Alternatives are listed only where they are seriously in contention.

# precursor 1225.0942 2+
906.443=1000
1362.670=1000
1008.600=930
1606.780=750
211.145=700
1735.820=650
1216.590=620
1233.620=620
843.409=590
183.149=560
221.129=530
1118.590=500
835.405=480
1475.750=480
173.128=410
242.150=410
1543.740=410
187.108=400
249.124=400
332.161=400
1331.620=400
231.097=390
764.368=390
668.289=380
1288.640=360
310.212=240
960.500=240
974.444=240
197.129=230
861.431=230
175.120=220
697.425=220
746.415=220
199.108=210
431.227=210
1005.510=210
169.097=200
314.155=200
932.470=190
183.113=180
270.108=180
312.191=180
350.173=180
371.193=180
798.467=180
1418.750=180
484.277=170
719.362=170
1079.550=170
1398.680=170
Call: LLEDDKEMLEDLVAAAFNDAAR (very strong)
PTMs: none; Mass error: -4.2 ppm; Backbone bonds with an ion: 12 of 21; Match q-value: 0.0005; Neutral mass: 2448.174 Da; Cleavage: one end was not made by the enzyme; Stretches of unproven order: L1-D5, A16-A21
Peak labels: 175.120 [y1], 242.150 [int. VAA], 764.368 [y7], 835.405 [y8], 843.409 [b7], 906.443 [y9], 932.470 [y17++], 974.444 [b8], 1005.510 [y10], 1118.590 [y11], 1216.590 [b10], 1233.620 [y12], 1331.620 [b11], 1362.670 [y13], 1475.750 [y14], 1543.740 [b13], 1606.780 [y15], 1735.820 [y16]

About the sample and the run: The enzyme used for digestion was trypsin. The instrument used was Q Exactive.